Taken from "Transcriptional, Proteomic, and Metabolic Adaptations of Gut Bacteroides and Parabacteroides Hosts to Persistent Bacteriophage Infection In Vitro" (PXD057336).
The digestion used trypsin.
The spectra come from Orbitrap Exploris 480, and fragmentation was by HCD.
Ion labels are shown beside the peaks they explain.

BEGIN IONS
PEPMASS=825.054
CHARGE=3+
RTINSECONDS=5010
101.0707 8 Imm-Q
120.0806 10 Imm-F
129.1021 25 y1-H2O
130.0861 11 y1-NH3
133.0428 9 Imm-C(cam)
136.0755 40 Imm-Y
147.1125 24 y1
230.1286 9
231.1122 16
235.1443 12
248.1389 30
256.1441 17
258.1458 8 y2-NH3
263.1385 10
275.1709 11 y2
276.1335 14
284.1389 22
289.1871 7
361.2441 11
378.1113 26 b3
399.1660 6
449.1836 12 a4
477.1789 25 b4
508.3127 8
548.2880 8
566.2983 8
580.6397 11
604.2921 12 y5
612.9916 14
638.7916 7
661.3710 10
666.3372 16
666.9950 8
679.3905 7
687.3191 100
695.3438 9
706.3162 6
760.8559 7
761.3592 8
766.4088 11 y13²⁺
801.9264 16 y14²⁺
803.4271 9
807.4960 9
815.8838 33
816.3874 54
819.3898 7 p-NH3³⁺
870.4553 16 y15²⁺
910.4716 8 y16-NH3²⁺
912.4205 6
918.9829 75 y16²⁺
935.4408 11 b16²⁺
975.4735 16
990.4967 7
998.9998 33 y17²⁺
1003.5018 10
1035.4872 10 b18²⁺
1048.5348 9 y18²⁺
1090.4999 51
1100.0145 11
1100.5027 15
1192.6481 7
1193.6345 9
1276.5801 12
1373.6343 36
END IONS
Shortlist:
- C[Pyro-carbamidomethyl]AYVC[Carbamidomethyl]PHASIRPFVLDAEEQK | 0.70
- other | 0.30
Measured neutral mass: 2472.140 Da